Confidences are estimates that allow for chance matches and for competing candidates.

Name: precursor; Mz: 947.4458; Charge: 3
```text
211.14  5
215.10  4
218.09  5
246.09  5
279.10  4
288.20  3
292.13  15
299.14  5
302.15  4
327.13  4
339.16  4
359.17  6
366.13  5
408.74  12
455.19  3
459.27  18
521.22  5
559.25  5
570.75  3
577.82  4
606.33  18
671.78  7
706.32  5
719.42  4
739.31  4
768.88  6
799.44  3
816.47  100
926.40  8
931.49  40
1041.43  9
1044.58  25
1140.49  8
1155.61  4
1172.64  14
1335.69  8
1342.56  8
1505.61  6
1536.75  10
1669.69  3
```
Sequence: SPMKDFGYDVSDYYQIDPLFGNLR (prob. 99%)
Chemical formula: C130H186N30O40S
Matched intensity: 88%
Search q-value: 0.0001
Observed mass: 2839.316 Da
Order not shown by the fragments: S1-D5, G7-Y8, S11-D12, G21-N22, L23-R24
Assignments: 211.14 -> internal PL, 215.10 -> internal DV, 279.10 -> internal YD, 288.20 -> y2, 292.13 -> internal YQ, 299.14 -> internal YY-CO, 327.13 -> internal YY, 366.13 -> internal SDY, 408.74 -> y7²⁺, 455.19 -> b8-NH3²⁺, 459.27 -> y4, 521.22 -> b9²⁺, 559.25 -> b5, 570.75 -> b10²⁺, 577.82 -> y10-H2O²⁺, 606.33 -> y5, 671.78 -> b12²⁺, 706.32 -> b6, 719.42 -> y6, 799.44 -> y7-NH3, 816.47 -> y7, 926.40 -> b8, 931.49 -> y8, 1041.43 -> b9, 1044.58 -> y9, 1140.49 -> b10, 1155.61 -> y10-NH3, 1172.64 -> y10, 1335.69 -> y11, 1342.56 -> b12, 1505.61 -> b13

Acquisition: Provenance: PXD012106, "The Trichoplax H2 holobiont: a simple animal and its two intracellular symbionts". The sample originates from Trichoplax sp. H2. Conditions of this sample: material: whole animals. The sample was digested using trypsin. Which instrument and fragmentation? Q Exactive and HCD.